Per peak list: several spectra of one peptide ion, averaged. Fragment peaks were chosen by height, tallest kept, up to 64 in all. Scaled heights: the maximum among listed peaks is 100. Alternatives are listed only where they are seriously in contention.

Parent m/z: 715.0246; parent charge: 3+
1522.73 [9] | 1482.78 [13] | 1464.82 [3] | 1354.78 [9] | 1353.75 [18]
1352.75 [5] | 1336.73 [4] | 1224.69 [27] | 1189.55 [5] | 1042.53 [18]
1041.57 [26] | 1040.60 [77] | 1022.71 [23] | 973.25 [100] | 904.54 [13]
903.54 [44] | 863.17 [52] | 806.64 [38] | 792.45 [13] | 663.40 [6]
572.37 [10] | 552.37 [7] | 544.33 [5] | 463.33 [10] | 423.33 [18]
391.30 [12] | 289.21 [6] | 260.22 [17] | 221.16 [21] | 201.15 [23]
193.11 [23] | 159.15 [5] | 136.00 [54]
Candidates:
1) VVGYLEEEAIHSYTEYLK | near certain, 99%
Matched intensity: 78%
Bond coverage: 12 of 17
Peak labels:
1522.73 [9] <?> | 1482.78 [13] <y12> | 1464.82 [3] <y12-H2O> | 1354.78 [9] <y11 isotope> | 1353.75 [18] <y11>
1352.75 [5] <?> | 1336.73 [4] <y11-NH3> | 1224.69 [27] <y10> | 1189.55 [5] <?> | 1042.53 [18] <?>
1041.57 [26] <y8 isotope> | 1040.60 [77] <y8> | 1022.71 [23] <y17(2+)> | 973.25 [100] <y16(2+)> | 904.54 [13] <y7 isotope>
903.54 [44] <y7> | 863.17 [52] <y14(2+)> | 806.64 [38] <y13(2+)> | 792.45 [13] <?> | 663.40 [6] <?>
572.37 [10] <?> | 552.37 [7] <y4> | 544.33 [5] <?> | 463.33 [10] <?> | 423.33 [18] <y3>
391.30 [12] <a4> | 289.21 [6] <?> | 260.22 [17] <y2> | 221.16 [21] <?> | 201.15 [23] <?>
193.11 [23] <?> | 159.15 [5] <?> | 136.00 [54] <imm Y>

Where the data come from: Source species: Zea mays. Ion dissociation was performed by HCD. MS2 resolution: low (0.5 m/z tolerance).